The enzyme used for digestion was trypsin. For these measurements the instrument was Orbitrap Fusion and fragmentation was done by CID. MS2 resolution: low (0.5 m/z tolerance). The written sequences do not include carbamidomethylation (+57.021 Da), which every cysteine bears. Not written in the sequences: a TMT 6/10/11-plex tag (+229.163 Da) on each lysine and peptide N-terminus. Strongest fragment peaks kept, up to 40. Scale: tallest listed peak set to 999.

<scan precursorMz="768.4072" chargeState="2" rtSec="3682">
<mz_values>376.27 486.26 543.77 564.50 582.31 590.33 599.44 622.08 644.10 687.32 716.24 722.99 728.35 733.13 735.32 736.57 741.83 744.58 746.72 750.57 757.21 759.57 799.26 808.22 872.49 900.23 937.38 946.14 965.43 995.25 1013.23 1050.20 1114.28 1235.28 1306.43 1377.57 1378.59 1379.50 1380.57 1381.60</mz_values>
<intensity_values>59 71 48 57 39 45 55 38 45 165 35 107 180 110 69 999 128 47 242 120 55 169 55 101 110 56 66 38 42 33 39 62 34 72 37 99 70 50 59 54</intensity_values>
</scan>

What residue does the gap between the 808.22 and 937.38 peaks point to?
Subtraction gives 129.16, which matches the residue mass of glutamate (E) (129.04).

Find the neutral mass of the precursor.
1534.800 Da, the result of (m/z minus 1.00728) times 2.

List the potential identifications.
1) AGQLEATLTSCR [99%]

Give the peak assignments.
486.26 is b3 | 582.31 is b4-NH3 | 599.44 is b4 | 728.35 is b5 | 759.57 is p-H2O++ | 799.26 is b6 | 808.22 is y7 | 872.49 is a7 | 900.23 is b7 | 937.38 is y8 | 1013.23 is b8 | 1050.20 is y9 | 1114.28 is b9 | 1235.28 is y11

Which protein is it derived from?
Protein Hook homolog 2 (HOOK2, Q96ED9), residues 307 to 318.

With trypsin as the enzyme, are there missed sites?
None.